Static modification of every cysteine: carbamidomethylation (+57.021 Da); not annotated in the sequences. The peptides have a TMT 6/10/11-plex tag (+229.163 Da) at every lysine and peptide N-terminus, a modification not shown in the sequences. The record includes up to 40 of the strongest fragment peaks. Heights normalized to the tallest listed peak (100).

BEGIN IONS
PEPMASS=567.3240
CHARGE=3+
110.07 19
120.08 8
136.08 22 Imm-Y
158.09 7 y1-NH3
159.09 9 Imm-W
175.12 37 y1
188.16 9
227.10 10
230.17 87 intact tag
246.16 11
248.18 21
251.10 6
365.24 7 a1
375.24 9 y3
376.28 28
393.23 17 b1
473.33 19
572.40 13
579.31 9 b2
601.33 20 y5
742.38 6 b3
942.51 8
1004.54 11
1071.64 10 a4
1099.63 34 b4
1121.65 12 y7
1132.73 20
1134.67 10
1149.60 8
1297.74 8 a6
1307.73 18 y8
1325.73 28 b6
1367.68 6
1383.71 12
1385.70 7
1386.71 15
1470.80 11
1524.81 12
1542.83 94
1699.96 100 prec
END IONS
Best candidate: YWYKPEISR [99%]
PTMs: only the fixed ones
Formula: C76[13C]8H124N16[15N]2O19
Share of listed intensity explained: 55%
Bonds covered: 6 of 8
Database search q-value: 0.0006
Protein: Tensin-1 (TNS1, Q9HBL0)
Protein positions: 1566-1574
Protein's organism: Homo sapiens

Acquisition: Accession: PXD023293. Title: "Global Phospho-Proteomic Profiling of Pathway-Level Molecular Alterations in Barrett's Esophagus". Biological source: Homo sapiens. Experimental condition: material: esophageal biopsy; multiplexed: Barrett's esophagus, paired adjacent normal and non-Barrett's control biopsies. For digestion, trypsin was used. Acquisition instrument: Q Exactive HF-X. Fragment m/z values are singly charged equivalents where a charge could be assigned, and as recorded otherwise.